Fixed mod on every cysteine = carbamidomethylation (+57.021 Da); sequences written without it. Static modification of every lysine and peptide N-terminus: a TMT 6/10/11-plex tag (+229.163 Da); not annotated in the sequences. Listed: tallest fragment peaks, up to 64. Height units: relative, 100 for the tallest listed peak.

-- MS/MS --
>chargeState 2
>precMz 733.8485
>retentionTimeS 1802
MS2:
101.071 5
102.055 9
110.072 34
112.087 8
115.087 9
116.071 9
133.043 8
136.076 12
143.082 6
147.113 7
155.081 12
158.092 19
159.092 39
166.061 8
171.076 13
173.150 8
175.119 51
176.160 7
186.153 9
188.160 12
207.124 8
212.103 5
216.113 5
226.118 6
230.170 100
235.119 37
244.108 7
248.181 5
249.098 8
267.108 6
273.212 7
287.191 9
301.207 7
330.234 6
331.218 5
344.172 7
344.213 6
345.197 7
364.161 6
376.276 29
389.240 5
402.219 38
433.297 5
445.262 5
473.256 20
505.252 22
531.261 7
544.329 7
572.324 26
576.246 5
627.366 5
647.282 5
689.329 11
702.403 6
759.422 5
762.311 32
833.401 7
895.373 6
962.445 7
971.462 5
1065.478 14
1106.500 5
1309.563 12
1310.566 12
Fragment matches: y1 175.119, y4 505.252, y7 895.373, y9 1065.478, b1 287.191, b2 402.219, b3 473.256, b4 572.324, b6 833.401, b7 962.445, b9 1106.500, y1-17 158.092, y2-17 344.172, a3 445.262, a4 544.329, Imm-E 102.055, Imm-R-17 112.087, Imm-C(cam) 133.043, Imm-W 159.092, cleaved tag 230.170
Match: GDAVCTESGWR
Posterior probability: 99%
Molecular formula: C58[13C]4H96N17[15N]O21S
Calculated mass: 1465.6823 Da
Precursor mass error: +0.1 ppm
Cleavages seen: 8 of 10
Taxon: Homo sapiens
Neutral mass: 1465.682 Da
Order not fixed by the main ion series: C5-T6, S8-G9

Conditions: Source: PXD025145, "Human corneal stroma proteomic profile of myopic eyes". The sample comes from Homo sapiens. The sample: run type: fraction series; material: corneal stroma tissue (surgical lenticule); clinical group: myopia; tmt channels: low myopia (3 pools) and high myopia (3 pools); fraction: fraction 2. The proteins had been digested by trypsin. Instrument and fragmentation method: Q Exactive, HCD.